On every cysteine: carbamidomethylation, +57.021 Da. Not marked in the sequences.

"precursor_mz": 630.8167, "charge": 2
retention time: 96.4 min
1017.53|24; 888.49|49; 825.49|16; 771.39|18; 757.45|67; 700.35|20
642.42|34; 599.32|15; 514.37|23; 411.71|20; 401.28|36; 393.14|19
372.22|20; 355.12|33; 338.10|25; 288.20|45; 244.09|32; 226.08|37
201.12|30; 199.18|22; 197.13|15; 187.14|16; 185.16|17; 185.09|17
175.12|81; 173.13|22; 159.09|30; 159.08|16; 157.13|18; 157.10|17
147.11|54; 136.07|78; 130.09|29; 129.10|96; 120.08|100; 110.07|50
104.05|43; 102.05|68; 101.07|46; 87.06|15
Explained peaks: {"87.06": "imm N", "101.07": "imm Q", "102.05": "a1", "104.05": "imm M", "175.12": "y1", "226.08": "b2-H2O", "244.09": "b2", "288.20": "y2", "355.12": "b3-H2O", "401.28": "y3", "514.37": "y4", "642.42": "y5", "757.45": "y6", "888.49": "y7", "1017.53": "y8"}
Ranking:
1. ENEMDQLILR (confidence 0.99)
Monoisotopic mass: 1259.6180 Da
Share of listed intensity explained: 45%
Bond coverage: 8 of 9
Protein match: Desmocollin 2 like (DSC2, A0A671Y5D2)
Location: 352-361
Organism: Sparus aurata
Precursor neutral mass: 1259.619 Da

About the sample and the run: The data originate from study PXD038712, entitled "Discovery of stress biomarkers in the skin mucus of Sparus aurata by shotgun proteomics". The biological source of the sample is Sparus aurata. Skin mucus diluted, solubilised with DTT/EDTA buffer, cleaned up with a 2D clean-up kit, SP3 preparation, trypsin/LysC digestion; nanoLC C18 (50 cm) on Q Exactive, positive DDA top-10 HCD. The sample: material: skin mucus; treatment: hypoxia. Cleaved with trypsin. MS instrument: Q Exactive.